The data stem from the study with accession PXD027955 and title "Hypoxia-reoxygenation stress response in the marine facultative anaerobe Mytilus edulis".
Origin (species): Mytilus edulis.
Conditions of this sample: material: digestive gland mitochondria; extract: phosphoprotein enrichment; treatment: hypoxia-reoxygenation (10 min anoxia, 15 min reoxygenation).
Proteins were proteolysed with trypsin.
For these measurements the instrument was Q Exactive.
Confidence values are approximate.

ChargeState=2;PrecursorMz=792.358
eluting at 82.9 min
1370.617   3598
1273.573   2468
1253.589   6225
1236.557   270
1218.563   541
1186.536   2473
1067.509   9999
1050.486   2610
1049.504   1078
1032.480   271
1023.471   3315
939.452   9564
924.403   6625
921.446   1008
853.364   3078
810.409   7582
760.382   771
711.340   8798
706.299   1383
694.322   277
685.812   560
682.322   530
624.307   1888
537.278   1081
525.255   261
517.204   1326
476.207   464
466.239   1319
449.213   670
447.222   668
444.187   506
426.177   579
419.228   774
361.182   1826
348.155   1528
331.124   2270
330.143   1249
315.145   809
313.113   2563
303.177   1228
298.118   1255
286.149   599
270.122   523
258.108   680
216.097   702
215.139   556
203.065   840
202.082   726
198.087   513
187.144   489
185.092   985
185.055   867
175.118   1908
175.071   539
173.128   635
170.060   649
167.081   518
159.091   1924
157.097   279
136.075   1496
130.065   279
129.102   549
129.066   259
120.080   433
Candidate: DSQWQEVSSAYGAR
Certainty: 99%
Elemental formula: C67H98N20O25 | Monoisotopic mass: 1582.7012 Da | Intensity explained: 65% | Bonds covered: 11 of 13 | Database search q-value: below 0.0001 | Taxon: Mytilus edulis
Identified fragments: 175.12 = y1, 303.18 = y3, 466.24 = y4, 537.28 = y5, 624.31 = y6, 711.34 = y7, 810.41 = y8, 939.45 = y9, 1067.51 = y10, 1253.59 = y11, 203.07 = b2, 331.12 = b3, 517.20 = b4, 286.15 = y3-17, 449.21 = y4-17, 921.45 = y9-18, 1049.50 = y10-18, 1050.49 = y10-17, 525.26 = y10-18(2+), 1236.56 = y11-17, 682.32 = y12-18(2+), 185.06 = b2-18, 313.11 = b3-18, 175.07 = a2, 129.07 = internal GA, 198.09 = internal SQ-18, 216.10 = internal SQ, 258.11 = internal QE, 315.15 = internal QW, 426.18 = internal WQE-18, 444.19 = internal WQE, 136.08 = Imm-Y, 159.09 = Imm-W